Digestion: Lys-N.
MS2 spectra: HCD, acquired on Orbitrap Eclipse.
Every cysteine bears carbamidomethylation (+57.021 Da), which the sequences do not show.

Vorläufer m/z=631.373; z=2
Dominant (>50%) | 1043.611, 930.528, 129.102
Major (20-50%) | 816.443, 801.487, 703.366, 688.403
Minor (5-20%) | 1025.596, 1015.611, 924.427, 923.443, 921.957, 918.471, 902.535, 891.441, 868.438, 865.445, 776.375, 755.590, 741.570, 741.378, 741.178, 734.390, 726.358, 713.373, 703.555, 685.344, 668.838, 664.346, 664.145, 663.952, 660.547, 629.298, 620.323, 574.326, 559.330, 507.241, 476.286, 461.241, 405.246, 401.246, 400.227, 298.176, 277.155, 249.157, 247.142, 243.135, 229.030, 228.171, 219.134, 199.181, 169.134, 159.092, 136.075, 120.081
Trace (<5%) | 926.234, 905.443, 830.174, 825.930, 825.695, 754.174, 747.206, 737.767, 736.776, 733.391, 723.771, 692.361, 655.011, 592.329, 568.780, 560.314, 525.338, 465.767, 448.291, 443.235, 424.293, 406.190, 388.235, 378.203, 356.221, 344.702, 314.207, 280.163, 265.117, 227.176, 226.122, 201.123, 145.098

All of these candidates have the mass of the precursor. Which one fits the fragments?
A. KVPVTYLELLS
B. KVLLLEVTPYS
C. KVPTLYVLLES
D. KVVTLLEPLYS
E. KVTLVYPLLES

Select A (KVPVTYLELLS).

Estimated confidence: very high, 99%
Fragment annotation: 930.528: b8, 1043.611: b9, 703.366: int. PVTYLE, 688.403: b6, 801.487: b7, 219.134: y2, 136.075: imm(Y), 1015.611: a9, 902.535: a8, 574.326: int. PVTYL, 461.241: int. PVTY, 298.176: int. PVT, 1025.596: b9-H2O, 507.241: int. TYLE, 228.171: b2, 401.246: b7++, 465.767: b8++, 424.293: b4, 201.123: y2-H2O, 525.338: b5, 378.203: int. TYL, 280.163: int. PVT-H2O, 314.207: y3-H2O, 344.702: b6++